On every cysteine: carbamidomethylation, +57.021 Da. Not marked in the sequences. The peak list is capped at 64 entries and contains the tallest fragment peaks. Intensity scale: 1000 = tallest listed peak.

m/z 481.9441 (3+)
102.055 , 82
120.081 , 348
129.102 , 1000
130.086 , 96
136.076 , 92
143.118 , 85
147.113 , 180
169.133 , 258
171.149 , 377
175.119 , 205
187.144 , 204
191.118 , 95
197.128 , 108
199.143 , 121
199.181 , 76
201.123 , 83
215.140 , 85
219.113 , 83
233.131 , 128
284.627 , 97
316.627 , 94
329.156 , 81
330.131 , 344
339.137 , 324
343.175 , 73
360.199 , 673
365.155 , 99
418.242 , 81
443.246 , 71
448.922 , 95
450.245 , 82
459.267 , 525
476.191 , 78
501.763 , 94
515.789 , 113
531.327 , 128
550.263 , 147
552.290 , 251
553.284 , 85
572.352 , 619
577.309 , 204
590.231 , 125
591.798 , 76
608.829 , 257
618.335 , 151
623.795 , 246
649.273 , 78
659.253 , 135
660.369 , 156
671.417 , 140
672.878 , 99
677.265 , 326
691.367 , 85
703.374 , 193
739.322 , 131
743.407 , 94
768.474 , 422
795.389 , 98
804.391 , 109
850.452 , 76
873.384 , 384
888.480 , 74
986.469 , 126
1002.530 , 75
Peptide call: VKITNDIELKDR (90%)
Mods: none
Calculated mass: 1442.8093 Da
Bonds covered: 9 of 11
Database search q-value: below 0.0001
Measured neutral mass: 1442.810 Da
Ions assigned: {"102.06": "imm. E", "175.12": "y1", "418.24": "y3", "448.92": "y11(3+)", "501.76": "y8(2+)", "531.33": "y4", "552.29": "y9(2+)", "608.83": "y10(2+)", "660.37": "y5", "672.88": "y11(2+)", "888.48": "y7", "1002.53": "y8"}
Probably co-isolated: RGDM[Oxidation]NSPVLVGGAR (3+, m/z 482.25): b3 329.16, y4 360.20, y5 459.27, b4 476.19, y6 572.35, y7 671.42, b6 677.27, y8 768.47, b9 986.47

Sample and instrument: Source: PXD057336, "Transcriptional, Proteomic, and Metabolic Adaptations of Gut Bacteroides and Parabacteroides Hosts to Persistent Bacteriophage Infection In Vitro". Proteins were subjected to digestion with trypsin. The mass spectrometer used was Orbitrap Exploris 480, with HCD as the fragmentation method.